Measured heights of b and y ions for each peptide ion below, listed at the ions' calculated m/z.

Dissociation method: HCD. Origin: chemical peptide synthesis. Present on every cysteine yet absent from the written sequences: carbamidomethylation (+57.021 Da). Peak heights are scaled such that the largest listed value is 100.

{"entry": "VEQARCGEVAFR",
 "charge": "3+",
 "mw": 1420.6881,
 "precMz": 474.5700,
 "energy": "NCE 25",
 "mz": [229.12,322.19,357.18,393.22,465.71,492.29,497.75,533.27,597.30,621.34,661.82,678.36,930.41],
 "intensity": [14.0,2.0,1.0,6.0,2.0,6.0,3.0,22.0,100.0,1.0,57.0,1.0,2.0],
 "ann": ["b_2","y_2","b_3","y_3","b_8++","y_4","y_8++","y_9++","y_10++","y_5","y_11++","y_6","b_8"]}

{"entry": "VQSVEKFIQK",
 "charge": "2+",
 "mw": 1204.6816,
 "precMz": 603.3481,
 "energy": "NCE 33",
 "mz": [147.11,228.13,275.17,315.17,388.26,414.23,489.78,535.32,543.28,553.81,663.42,671.37,792.46,818.44,891.53,931.52,978.56,1059.58,1106.62],
 "intensity": [26.0,61.0,16.0,20.0,13.0,1.0,15.0,29.0,3.0,15.0,25.0,2.0,30.0,10.0,21.0,8.0,100.0,2.0,4.0],
 "ann": ["y_1","b_2","y_2","b_3","y_3","b_4","y_8++","y_4","b_5","y_9++","y_5","b_6","y_6","b_7","y_7","b_8","y_8","b_9","y_9"]}

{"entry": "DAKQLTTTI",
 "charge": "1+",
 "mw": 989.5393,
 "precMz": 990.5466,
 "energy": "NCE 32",
 "mz": [187.07,233.15,315.17,435.24,443.22,556.31,657.36,758.40,804.48,859.45],
 "intensity": [4.0,6.0,43.0,4.0,100.0,54.0,22.0,14.0,9.0,7.0],
 "ann": ["b_2","y_2","b_3","y_4","b_4","b_5","b_6","b_7","y_7","b_8"]}

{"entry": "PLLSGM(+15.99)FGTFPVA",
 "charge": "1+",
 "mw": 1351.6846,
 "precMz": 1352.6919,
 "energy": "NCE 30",
 "mz": [211.14,286.18,324.23,411.26,433.24,468.28,615.32,738.38,762.39,819.41,920.45,1067.52],
 "intensity": [64.8,98.1,70.4,51.9,48.1,38.9,77.8,31.5,85.2,44.4,92.6,100.0],
 "ann": ["b_2","y_3","b_3","b_4","y_4","b_5","b_6","y_7","b_7","b_8","b_9","b_10"]}

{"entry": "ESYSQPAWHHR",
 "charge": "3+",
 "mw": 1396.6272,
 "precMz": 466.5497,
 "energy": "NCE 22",
 "mz": [175.12,217.08,312.18,318.16,353.68,402.21,449.24,466.24,509.75,591.28,634.80,635.32,706.35,803.41],
 "intensity": [2.0,2.0,3.0,2.0,3.0,100.0,3.0,15.0,59.0,25.0,6.0,7.0,2.0,11.0],
 "ann": ["y_1","b_2","y_2","y_4++","y_5++","y_6++","y_3","y_7++","y_8++","y_9++","y_10++","y_4","y_5","y_6"]}